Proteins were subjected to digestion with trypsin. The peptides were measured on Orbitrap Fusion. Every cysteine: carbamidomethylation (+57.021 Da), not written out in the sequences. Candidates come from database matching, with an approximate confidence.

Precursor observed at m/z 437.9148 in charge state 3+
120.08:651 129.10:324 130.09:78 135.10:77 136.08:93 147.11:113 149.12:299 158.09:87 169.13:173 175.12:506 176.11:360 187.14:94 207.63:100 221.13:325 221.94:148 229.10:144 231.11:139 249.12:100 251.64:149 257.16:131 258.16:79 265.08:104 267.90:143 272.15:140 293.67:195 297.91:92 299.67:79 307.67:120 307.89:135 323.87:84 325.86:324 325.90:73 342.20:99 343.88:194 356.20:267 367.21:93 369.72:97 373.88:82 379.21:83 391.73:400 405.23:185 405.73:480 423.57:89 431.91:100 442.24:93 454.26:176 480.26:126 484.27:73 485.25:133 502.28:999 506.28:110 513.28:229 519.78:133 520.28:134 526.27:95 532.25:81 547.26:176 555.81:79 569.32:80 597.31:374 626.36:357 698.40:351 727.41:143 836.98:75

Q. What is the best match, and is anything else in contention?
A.
1. RRETAPVPMVR, 99%

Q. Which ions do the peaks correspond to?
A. 175.12 y_1; 405.23 y_3; 502.28 y_4; 251.64 y_4 2+; 698.40 y_6; 272.15 b_4 2+; 307.67 b_5 2+; 356.20 b_6 2+; 405.73 b_7 2+; 454.26 b_8 2+; 519.78 b_9 2+; 569.32 b_10 2+; 158.09 y_1-NH3; 257.16 y_2-NH3; 485.25 y_4-NH3; 526.27 b_4-NH3; 597.31 b_5-NH3; 431.91 prec-H2O 3+; 520.28 b_9 2+ isotope

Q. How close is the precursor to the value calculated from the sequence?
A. The theoretical value, m/z 437.9153, yields a relative error of -1.2 ppm.

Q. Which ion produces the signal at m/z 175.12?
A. For m/z 175.12, the assignment is y_1: the last residue (R), charge 1+.

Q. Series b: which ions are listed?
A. b4, b5, b6, b7, b8, b9 and b10.

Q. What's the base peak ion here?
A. m/z 502.28 is identified as y_4, representing the last 4 residues (PMVR), charge 1+.